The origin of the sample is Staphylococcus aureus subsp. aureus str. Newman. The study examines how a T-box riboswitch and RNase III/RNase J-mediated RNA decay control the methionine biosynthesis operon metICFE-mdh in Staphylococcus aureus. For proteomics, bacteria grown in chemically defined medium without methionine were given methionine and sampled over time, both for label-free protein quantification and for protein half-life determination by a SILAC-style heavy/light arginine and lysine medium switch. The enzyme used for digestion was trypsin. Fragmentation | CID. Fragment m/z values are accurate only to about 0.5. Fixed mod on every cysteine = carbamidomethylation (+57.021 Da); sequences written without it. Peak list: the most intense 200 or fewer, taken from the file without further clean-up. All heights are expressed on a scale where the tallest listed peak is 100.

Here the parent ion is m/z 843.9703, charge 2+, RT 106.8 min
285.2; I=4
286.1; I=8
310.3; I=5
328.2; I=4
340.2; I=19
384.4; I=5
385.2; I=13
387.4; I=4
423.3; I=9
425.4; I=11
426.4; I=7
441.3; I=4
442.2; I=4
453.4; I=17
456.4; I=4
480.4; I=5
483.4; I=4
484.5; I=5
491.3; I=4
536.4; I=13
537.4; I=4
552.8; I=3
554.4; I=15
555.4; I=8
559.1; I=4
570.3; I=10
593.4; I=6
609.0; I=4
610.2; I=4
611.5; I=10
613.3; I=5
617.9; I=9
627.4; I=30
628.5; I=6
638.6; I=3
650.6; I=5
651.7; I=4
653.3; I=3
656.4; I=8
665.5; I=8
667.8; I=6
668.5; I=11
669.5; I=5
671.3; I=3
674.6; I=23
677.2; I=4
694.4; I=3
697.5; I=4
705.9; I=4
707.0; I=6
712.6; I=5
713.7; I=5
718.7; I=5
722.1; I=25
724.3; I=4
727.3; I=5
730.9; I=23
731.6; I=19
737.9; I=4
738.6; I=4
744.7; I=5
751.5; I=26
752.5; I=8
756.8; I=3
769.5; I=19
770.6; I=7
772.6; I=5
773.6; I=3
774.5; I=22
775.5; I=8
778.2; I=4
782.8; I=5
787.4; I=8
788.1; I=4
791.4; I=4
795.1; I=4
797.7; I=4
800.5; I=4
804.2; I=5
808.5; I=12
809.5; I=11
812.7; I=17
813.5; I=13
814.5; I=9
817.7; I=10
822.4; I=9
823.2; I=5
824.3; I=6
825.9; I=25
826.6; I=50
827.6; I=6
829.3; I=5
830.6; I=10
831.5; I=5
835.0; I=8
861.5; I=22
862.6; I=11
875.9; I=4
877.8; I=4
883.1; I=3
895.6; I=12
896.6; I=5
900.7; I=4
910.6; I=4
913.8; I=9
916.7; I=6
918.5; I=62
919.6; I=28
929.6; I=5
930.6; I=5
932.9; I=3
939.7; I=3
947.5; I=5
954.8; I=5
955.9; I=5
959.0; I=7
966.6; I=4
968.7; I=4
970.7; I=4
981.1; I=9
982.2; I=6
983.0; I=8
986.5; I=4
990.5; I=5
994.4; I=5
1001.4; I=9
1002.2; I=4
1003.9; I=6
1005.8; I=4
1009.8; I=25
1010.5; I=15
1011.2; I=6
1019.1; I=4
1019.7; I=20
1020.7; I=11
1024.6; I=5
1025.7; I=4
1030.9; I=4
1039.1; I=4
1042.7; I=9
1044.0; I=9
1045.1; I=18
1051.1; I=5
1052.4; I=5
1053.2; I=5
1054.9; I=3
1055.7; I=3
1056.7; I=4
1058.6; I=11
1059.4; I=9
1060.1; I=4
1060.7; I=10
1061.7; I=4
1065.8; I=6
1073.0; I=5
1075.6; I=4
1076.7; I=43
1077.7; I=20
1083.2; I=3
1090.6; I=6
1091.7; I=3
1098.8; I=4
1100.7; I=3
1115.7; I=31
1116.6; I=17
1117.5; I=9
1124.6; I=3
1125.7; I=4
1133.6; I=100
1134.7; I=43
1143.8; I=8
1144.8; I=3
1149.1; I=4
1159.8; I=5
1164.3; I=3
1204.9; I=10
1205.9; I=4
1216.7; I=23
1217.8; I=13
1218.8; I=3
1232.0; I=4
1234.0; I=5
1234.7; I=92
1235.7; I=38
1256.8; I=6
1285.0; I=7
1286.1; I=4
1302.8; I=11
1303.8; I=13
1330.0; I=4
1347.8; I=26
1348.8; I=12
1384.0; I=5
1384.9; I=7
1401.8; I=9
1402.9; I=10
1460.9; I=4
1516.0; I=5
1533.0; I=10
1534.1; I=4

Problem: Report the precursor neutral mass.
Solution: With 1.00728 as the proton mass, (m/z − 1.00728) × 2 = 1685.926 Da.

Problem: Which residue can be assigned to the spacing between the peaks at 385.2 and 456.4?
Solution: Between the peaks lies a gap of 71.2, matching alanine (A), for which the residue mass is 71.0.

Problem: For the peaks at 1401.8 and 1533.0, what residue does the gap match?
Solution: gap=131.2; residue=methionine (M); residue mass=131.0

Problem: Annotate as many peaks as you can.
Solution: [(286.1, "y2 +MK[Label:13C(6)15N(2)]"), (385.2, "y3 +V"), (456.4, "y4 +A"), (570.3, "y5 +N"), (627.4, "y6 +G"), (774.5, "y7 +F"), (861.5, "y8 +S"), (918.5, "y9 +G"), (1019.7, "y10 +T"), (1076.7, "y11 +G"), (1133.6, "y12 +G"), (1234.7, "y13 +T"), (617.9, "y13^2"), (1347.8, "y14 +I"), (674.6, "y14^2"), (1460.9, "y15 +L"), (340.2, "b3 +ILL"), (453.4, "b4 +I"), (554.4, "b5 +T"), (611.5, "b6 +G"), (668.5, "b7 +G"), (769.5, "b8 +T"), (826.6, "b9 +G"), (1060.7, "b11 +SF"), (1302.8, "b14 +GNA"), (1401.8, "b15 +V"), (1533.0, "b16 +M"), (1058.6, "y11-18"), (1216.7, "y13-18"), (536.4, "b5-18"), (650.6, "b7-18"), (751.5, "b8-18"), (895.6, "b10-18"), (1042.7, "b11-18"), (1384.9, "b15-17"), (425.4, "a4"), (835.0, "prec-18^2"), (537.4, "b5-18 iso1"), (628.5, "y6 iso1"), (669.5, "b7 iso1"), (752.5, "b8-18 iso1"), (770.6, "b8 iso1"), (775.5, "y7 iso1"), (827.6, "b9 iso1"), (862.6, "y8 iso1"), (896.6, "b10-18 iso1"), (919.6, "y9 iso1"), (1020.7, "y10 iso1"), (1061.7, "b11 iso1"), (1077.7, "y11 iso1"), (1134.7, "y12 iso1"), (1217.8, "y13-18 iso1"), (1235.7, "y13 iso1"), (1348.8, "y14 iso1"), (1534.1, "b16 iso1")]

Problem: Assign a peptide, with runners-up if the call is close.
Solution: ILLITGGTGSFGNAVMK[Label:13C(6)15N(2)] (99%)

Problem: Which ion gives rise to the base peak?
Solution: m/z 1133.6 is assigned as y12, that is, the last 12 residues (GGTGSFGNAVMK), charge 1+.

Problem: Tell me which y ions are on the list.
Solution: y2, y3, y4, y5, y6, y7, y8, y9, y10, y11, y12, y13, y14 and y15.

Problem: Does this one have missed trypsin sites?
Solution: Missed cleavages: none.